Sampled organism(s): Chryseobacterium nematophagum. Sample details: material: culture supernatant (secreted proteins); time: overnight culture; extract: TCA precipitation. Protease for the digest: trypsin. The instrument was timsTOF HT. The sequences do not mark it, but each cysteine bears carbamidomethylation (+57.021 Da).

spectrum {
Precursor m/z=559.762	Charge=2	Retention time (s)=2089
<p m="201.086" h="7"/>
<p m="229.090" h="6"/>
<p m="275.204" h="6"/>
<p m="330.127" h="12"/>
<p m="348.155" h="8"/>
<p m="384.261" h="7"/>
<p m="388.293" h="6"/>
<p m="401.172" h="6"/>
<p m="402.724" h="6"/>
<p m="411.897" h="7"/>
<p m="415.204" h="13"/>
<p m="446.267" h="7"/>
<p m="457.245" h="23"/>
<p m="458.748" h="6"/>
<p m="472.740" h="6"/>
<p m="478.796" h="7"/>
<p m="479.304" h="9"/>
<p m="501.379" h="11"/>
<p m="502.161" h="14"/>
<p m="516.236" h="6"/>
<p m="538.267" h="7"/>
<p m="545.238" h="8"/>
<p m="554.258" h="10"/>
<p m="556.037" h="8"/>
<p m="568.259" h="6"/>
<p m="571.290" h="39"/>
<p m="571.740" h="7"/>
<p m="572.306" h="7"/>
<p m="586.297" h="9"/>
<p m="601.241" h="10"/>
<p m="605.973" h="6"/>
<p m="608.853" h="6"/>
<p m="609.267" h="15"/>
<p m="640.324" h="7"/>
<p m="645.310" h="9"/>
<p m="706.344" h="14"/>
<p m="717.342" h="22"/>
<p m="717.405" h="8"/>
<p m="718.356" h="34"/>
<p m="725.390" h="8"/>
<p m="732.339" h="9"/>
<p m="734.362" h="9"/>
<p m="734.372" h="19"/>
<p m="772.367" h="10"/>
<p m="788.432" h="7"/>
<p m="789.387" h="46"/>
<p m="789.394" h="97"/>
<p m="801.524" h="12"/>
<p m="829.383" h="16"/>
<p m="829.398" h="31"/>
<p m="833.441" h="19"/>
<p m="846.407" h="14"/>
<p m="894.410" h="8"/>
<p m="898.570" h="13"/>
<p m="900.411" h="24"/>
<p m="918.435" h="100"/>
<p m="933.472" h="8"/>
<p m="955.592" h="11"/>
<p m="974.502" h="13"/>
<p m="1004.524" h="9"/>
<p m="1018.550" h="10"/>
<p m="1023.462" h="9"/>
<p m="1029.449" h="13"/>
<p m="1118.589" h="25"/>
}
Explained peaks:
457.245: y3 +FYK
571.290: y4 +N
718.356: y5 +F
789.394: y6 +A
918.435: y7 +E
201.086: b2 +AE
330.127: b3 +E
401.172: b4 +A
554.258: y4-NH3
772.367: y6-NH3
900.411: y7-H2O
348.155: internal EAF
Candidate: AEEAFNFYK, probability 99%
Explained intensity: 39%; Backbone bonds with an ion: 5 of 8; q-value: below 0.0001; Precursor neutral mass: 1117.509 Da
Looks chimeric with: ENSIYDGPATQLIKK, 3+, precursor 559.63. Ions: y3 388.293, y4 501.379, y7 801.524, y8 898.570, y9 955.592